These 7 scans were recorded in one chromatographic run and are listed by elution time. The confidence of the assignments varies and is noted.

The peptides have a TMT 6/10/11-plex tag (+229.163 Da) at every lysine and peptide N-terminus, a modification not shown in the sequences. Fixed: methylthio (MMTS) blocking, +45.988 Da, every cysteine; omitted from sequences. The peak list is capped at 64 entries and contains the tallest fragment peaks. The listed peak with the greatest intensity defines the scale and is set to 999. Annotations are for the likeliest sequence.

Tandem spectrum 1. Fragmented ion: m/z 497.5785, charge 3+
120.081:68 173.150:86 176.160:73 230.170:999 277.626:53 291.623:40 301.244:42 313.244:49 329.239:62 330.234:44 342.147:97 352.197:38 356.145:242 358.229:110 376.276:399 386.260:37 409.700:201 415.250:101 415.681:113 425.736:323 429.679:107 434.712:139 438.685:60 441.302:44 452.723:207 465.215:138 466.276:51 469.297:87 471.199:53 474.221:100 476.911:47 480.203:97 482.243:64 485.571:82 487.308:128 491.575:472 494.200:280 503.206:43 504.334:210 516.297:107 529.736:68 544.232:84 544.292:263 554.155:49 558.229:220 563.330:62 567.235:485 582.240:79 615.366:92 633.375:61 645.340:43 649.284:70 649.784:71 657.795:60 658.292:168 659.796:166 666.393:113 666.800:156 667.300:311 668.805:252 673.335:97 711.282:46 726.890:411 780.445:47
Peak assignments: 120.081 F immonium, 230.170 cleaved tag, 330.234 a1, 358.229 b1, 376.276 y1, 415.250 b2, 487.308 y2-NH3, 491.575 precursor-H2O+++, 504.334 y2, 529.736 y6-H2O++, 582.240 b3, 615.366 y3-H2O, 633.375 y3, 711.282 b4, 780.445 y4
Putative peptide: QGEEFEQK, carrying a calcium ion in place of two protons (+37.947 Da) at an undetermined site
Est. probability: 0.90

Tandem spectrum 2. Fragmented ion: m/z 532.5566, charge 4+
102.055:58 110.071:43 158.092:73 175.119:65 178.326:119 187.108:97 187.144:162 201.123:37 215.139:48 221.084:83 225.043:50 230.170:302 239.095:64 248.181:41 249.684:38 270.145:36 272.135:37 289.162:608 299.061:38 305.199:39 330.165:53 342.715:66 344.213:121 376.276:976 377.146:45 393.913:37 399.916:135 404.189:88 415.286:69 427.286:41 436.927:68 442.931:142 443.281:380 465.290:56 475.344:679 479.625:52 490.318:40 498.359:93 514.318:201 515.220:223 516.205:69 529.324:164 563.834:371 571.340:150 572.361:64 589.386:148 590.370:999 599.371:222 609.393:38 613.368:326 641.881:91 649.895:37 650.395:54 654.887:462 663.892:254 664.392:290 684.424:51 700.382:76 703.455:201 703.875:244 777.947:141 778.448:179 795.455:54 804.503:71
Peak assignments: 102.055 E immonium, 187.144 int TI-CO, 201.123 int VT, 215.139 int TI, 230.170 cleaved tag, 330.165 int TIN[+0.9840], 344.213 b1, 376.276 y1, 415.286 a2, 443.281 b2, 475.344 y2, 514.318 b3, 529.324 b6++, 563.834 b7-H3PO4++, 571.340 b4, 572.361 y3-H2O, 590.370 y3, 613.368 b8-H3PO4++, 663.892 b9-H3PO4++, 664.392 b9-H3PO4++ iso1, 700.382 b5, 703.455 y4, 703.875 b9-H2O++, 777.947 b11-H3PO4++, 778.448 b11-H3PO4++ iso1, 804.503 y5
Putative peptide: NVAGEKS[+79.9663]VTIN[+0.9840]VK
Est. probability: 0.90

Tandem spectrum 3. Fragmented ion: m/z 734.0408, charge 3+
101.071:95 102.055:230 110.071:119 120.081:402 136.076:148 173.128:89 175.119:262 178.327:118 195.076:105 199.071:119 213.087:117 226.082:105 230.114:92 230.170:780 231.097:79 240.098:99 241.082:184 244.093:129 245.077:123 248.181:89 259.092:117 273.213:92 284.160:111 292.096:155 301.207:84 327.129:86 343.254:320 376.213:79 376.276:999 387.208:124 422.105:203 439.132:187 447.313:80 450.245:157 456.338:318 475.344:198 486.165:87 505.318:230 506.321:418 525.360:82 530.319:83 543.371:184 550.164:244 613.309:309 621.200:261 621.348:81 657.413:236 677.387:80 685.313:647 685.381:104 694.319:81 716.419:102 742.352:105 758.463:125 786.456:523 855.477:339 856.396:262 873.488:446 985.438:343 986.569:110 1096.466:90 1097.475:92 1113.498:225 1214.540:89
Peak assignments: 101.071 Q immonium, 102.055 E immonium, 120.081 F immonium, 136.076 Y immonium, 175.119 y1, 230.170 cleaved tag, 343.254 b1, 450.245 y3, 456.338 b2, 525.360 b3-H2O, 543.371 b3, 613.309 y4, 657.413 b4, 742.352 y5, 758.463 a5, 786.456 b5, 855.477 b6-H2O, 856.396 y6, 873.488 b6, 985.438 y7, 986.569 b7, 1096.466 y8-NH3, 1097.475 y8-NH3 iso1, 1113.498 y8, 1214.540 y9
Putative peptide: ILSNESLTQENQ[+0.9840]YFQR
Est. probability: 0.95

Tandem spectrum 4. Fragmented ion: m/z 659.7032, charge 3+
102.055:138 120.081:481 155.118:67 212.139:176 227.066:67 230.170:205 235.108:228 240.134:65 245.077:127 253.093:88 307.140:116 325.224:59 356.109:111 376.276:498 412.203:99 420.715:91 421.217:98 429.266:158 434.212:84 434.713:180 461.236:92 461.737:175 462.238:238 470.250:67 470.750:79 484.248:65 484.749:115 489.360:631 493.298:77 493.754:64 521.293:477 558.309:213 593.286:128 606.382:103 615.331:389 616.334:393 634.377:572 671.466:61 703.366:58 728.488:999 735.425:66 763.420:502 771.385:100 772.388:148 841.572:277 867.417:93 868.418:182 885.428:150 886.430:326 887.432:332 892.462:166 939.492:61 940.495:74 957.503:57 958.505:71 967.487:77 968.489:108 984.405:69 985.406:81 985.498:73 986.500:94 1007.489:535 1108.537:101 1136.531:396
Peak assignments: 102.055 E immonium, 120.081 F immonium, 227.066 int ED-H2O, 230.170 cleaved tag, 240.134 int LGS[-18.0106], 245.077 int ED, 376.276 y1, 489.360 y2, 493.298 a3, 521.293 b3, 606.382 a4, 634.377 b4, 671.466 y4, 728.488 y5, 735.425 a5, 763.420 b5, 841.572 y6, 892.462 b6, 1007.489 b7, 1108.537 a8, 1136.531 b8
Putative peptide: SGFIEEDELGS[-18.0106]ILK
Est. probability: 0.85
Other contenders: another sequence or form, 0.15

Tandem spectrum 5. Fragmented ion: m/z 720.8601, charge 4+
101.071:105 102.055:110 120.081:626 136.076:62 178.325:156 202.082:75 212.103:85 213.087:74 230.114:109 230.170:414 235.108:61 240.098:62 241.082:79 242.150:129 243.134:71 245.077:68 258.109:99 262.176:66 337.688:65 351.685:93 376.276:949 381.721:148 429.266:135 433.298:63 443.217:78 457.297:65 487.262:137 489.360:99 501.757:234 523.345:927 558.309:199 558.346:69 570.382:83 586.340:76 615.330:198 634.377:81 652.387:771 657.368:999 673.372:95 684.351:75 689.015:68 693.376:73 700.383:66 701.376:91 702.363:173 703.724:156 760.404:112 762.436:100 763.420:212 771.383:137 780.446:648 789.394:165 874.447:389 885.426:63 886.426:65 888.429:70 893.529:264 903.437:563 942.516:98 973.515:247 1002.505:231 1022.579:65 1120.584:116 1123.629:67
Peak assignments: 101.071 Q immonium, 102.055 E immonium, 120.081 F immonium, 202.082 int SN, 212.103 int QT-H2O, 230.114 int QT, 230.170 cleaved tag, 235.108 int FS, 240.098 int QE-H2O, 242.150 int IQ, 243.134 int Q[+0.9840]I, 258.109 int QE, 262.176 y2++, 376.276 y1, 381.721 y4-H2O++, 429.266 b3, 523.345 y2, 558.309 b4, 615.330 b5, 634.377 y3-H2O, 652.387 y3, 684.351 b6-H2O, 702.363 b6, 762.436 y4-H2O, 763.420 y4-NH3, 771.383 b7-H2O, 780.446 y4, 789.394 b7, 885.426 b8-H2O, 886.426 b8-H2O iso1, 893.529 y5, 903.437 b8, 1002.505 b9, 1022.579 y6, 1123.629 y7
Putative peptide: AGAEGSSNVFSMFDQTQ[+0.9840]IQEFK
Est. probability: 0.65
Other contenders: AGAEGSSNVFSMFDQTQIQEFK selected as M+1, 0.30; AGAEGSSNVFSMFDQ[+0.9840]TQIQEFK, 0.05

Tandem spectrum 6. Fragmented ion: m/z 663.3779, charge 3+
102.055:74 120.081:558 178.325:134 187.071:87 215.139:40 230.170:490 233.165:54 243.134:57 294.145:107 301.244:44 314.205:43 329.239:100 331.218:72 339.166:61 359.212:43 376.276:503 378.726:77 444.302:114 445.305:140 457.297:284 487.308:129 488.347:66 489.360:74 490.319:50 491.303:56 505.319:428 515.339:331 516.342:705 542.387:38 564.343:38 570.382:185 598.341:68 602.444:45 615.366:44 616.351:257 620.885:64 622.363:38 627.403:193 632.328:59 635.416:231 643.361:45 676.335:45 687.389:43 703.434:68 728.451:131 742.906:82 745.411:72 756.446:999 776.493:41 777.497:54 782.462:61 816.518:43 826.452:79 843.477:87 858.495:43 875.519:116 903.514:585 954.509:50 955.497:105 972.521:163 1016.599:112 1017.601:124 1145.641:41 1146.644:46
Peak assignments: 102.055 E immonium, 120.081 F immonium, 187.071 int GE, 215.139 int LE-CO, 230.170 cleaved tag, 243.134 int LE, 301.244 a1, 329.239 b1, 339.166 int NLQ[-17.0265], 376.276 y1, 457.297 b2, 487.308 y2-H2O, 505.319 y2, 542.387 a3, 570.382 b3, 598.341 y3-H2O, 616.351 y3, 627.403 b4, 728.451 a5, 756.446 b5, 826.452 y5-NH3, 843.477 y5, 875.519 a6, 903.514 b6, 954.509 y6-H2O, 955.497 y6-NH3, 972.521 y6, 1016.599 b7, 1017.601 b7 iso1, 1145.641 b8, 1146.644 b8 iso1
Putative peptide: VQLGEFLENLQ[-17.0265]EK
Est. probability: 0.40
Other contenders: VQLGEFLEN[-17.0265]LQEK, 0.35; another sequence or form, 0.25
The fragments leave the site open.

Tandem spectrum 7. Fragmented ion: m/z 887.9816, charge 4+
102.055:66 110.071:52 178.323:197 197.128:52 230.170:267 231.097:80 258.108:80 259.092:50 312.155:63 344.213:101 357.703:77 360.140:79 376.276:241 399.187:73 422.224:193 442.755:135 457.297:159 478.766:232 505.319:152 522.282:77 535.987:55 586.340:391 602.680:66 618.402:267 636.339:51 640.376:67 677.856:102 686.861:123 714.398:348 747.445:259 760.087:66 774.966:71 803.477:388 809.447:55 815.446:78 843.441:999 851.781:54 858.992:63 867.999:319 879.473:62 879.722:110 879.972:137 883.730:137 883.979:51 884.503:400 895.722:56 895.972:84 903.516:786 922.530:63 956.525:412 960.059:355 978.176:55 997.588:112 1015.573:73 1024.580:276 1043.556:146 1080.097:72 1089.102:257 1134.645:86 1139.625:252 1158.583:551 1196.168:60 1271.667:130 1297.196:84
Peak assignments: 102.055 E immonium, 230.170 cleaved tag, 344.213 b1, 376.276 y1, 457.297 b2, 505.319 y2, 714.398 b4, 815.446 a5, 843.441 b5, 956.525 b6, 1043.556 b7, 1158.583 b8, 1271.667 b9
Putative peptide: NLQEEISDLTEQIAETGKNLQEVEK selected as M+3
Est. probability: 0.35
Other contenders: NLQEEISDLTEQIAETGKN[+0.9840]LQEVEK selected as M+2, 0.25; NLQEEISDLTEQIAETGKNLQ[+0.9840]EVEK selected as M+2, 0.15; NLQEEISDLTEQ[+0.9840]IAETGKNLQEVEK selected as M+2, 0.10
Either deamidation, or the instrument picked a heavier isotope.

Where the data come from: Species sampled: Mus musculus. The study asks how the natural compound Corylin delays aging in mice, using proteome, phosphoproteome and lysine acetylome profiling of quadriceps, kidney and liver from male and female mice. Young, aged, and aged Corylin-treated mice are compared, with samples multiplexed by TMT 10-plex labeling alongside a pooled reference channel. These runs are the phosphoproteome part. The sample: strain: C57BL/6J; material: quadriceps muscle; extract: TiO2 phosphopeptide enrichment (acetyl-lysine flow-through); sex: male; mixed groups: young, aged, aged + Corylin, pooled reference. Peptides were generated by digestion with trypsin. The experiment used Orbitrap Fusion Lumos as its mass spectrometer.